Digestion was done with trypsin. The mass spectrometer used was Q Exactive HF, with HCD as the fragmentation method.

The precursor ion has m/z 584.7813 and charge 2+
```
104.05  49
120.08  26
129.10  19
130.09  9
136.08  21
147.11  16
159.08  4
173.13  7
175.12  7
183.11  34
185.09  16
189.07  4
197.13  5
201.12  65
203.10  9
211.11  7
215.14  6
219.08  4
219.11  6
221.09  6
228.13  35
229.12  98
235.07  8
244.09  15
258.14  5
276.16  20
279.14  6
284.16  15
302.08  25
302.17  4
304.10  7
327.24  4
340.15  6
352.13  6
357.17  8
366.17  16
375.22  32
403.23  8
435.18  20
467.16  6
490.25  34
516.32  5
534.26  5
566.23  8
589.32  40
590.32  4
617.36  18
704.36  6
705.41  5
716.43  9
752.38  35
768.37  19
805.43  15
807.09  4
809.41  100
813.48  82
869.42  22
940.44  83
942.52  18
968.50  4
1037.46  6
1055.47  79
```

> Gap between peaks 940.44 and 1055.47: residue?
The step is 115.03; aspartate (D) has residue mass 115.03 and matches it.

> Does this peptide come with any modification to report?
No modification to report.

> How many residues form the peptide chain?
The peptide has 10 residues.

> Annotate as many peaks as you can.
immonium M 104.05, y_1-H2O 129.10, y_1-NH3 130.09, immonium Y 136.08, y_1 147.11, internal MG 189.07, a_2 201.12, b_2-H2O 211.11, internal GY 221.09, b_2 229.12, y_2-H2O 258.14, y_2 276.16, internal DMG 304.10, internal MGY 352.13, y_3 375.22, internal DMGY 467.16, y_4 490.25, y_5 589.32, y_6 752.38, y_7 809.41, y_8 940.44, y_9-H2O 1037.46, y_9 1055.47

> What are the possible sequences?
IDMGYVDVEK
Assignment confidence: 0.99

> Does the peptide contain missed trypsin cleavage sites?
None were missed.

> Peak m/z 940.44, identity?
The m/z 940.44 peak is y_8, meaning the last 8 residues (MGYVDVEK), charge 1+.

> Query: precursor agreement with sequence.
Error -0.1 ppm vs. calculated m/z 584.7814.